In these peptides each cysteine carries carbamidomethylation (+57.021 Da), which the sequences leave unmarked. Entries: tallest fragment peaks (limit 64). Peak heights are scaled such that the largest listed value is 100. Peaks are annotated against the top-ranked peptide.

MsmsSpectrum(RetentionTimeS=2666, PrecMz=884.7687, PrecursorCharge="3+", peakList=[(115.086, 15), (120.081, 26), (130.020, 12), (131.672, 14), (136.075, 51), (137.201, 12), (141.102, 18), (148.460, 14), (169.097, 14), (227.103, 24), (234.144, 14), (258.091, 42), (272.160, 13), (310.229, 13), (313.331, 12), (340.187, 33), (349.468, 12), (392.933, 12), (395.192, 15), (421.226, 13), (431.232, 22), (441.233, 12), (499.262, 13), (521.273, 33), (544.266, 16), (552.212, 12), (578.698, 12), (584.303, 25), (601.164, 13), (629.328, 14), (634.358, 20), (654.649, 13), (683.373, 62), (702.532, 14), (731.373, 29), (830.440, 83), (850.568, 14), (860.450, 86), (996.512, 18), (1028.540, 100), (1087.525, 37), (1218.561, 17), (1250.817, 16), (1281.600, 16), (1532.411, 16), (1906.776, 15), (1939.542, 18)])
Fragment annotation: y9 = 1028.540; y7 = 860.450; b9 = 830.440; b8 = 683.373; Imm-Y = 136.075; PC internal = 258.091; b11 = 1087.525; PEI internal = 340.187; y4 = 521.273; Imm-F = 120.081; b7 = 584.303; PE internal = 227.103; y5 = 634.358; PA-CO internal = 141.102; b12 = 1218.561; PAPE internal = 395.192; PA internal = 169.097; y2 = 234.144; TAV internal = 272.160; PEIT internal = 441.233
Leading candidate: VPAGSTAVFPCMVSGYPAPEITWSK
Estimated probability: 90%
Mods: only the fixed ones
Monoisotopic mass: 2651.2764 Da
Mass error: +3.0 ppm
Intensity explained: 64%
Backbone bonds with an ion: 10 of 24
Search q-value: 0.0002
Observed mass: 2651.284 Da
Stretches of unproven order: V1-A7, P10-C11, V13-Y16, P17-A18, P19-E20, T22-W23, S24-K25

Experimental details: Digested with trypsin. Instrument = Q Exactive.